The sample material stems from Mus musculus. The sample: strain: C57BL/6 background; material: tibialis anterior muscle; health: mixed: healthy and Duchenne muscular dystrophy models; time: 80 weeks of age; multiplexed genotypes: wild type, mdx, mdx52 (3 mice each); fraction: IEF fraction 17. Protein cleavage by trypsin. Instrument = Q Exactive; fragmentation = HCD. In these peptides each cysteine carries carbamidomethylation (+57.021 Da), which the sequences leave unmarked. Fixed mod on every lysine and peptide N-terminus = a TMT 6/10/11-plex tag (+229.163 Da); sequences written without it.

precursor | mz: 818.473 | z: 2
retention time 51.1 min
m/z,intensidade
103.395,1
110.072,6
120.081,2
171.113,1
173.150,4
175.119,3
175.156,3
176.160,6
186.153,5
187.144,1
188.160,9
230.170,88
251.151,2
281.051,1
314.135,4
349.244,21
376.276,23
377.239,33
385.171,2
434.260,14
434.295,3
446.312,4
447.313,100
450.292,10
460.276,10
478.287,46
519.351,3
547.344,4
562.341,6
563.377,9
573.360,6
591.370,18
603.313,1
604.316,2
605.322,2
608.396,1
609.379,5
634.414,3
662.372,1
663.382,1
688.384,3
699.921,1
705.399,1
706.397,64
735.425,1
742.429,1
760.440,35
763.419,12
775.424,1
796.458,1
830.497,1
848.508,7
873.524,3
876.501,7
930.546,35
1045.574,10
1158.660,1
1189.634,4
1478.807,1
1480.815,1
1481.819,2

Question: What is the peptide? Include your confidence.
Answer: FTIN(deam)GLPTDAK
Probability correct: 99%

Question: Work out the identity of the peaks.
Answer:
| m/z | ion |
|---|---|
| 447.313 | y2 |
| 230.170 | intact tag |
| 706.397 | b4 |
| 478.287 | b2 |
| 760.440 | y5 |
| 930.546 | y7 |
| 377.239 | b1 |
| 376.276 | y1 |
| 349.244 | a1 |
| 591.370 | b3 |
| 763.419 | b5 |
| 450.292 | a2 |
| 460.276 | b2-18 |
| 1045.574 | y8 |
| 563.377 | a3 |
| 876.501 | b6 |
| 848.508 | a6 |
| 562.341 | y3 |
| 573.360 | b3-18 |
| 1189.634 | b9 |
| 314.135 | internal-PTD |
| 873.524 | y6 |
| 688.384 | b4-18 |
| 385.171 | internal-PTDA |
| 120.081 | immonium F |
| 663.382 | y4 |
| 742.429 | y5-18 |
| 1158.660 | y9 |
| 735.425 | a5 |
| 171.113 | internal-GL |

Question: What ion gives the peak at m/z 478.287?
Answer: m/z 478.287 is identified as b2, representing the first 2 residues (FT), charge 1+.

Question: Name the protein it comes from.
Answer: Myosin-binding protein C, slow-type (Mybpc1, A0A571BEN1), residues 764 to 774.